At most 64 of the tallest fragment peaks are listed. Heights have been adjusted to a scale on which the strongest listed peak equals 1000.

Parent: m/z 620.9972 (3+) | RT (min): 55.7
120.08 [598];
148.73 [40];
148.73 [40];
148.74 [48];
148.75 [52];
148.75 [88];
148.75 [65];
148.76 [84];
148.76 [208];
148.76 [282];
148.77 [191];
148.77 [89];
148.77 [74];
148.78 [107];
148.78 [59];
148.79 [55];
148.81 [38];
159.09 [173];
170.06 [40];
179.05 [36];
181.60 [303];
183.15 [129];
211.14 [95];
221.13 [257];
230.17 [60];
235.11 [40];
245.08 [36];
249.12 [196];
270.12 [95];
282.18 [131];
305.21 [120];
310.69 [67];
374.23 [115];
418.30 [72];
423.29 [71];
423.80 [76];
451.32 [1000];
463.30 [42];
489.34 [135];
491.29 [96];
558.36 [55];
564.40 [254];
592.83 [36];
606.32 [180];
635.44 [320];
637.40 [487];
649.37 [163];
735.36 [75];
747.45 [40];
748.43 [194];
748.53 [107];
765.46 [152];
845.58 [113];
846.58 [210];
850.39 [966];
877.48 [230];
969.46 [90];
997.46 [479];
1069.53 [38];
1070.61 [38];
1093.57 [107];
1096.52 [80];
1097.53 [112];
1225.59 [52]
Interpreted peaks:
y1 451.32
y2 637.40
y3 765.46
b1 491.29
b2 606.32
b3 735.36
b4 850.39
b5 997.46
b6 1096.52
y2-NH3++ 310.69
y3-H2O 747.45
y3-NH3 748.43
a1 463.30
a5 969.46
int. DE 245.08
F immonium 120.08
W immonium 159.09
cleaved tag 305.21
Top candidate: (tmtpro)-WDEDFVQWK(tmtpro)
Probability correct: 0.99
Other contenders: none
Calculated monoisotopic mass: 1859.9703 Da | Matched intensity: 48% | Backbone bonds with an ion: 8 of 8 | Source protein: StAR-related lipid transfer protein 13 (Stard13, Q923Q2) | Species: Mus musculus | Cleavage: one end was not made by the enzyme

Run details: This one is from Mus musculus. Experimental condition: multiplex: pooled TMTpro-16plex channels of mixed experimental conditions. The sample was digested using trypsin. The instrument in this experiment was Orbitrap Eclipse; ions were fragmented by HCD.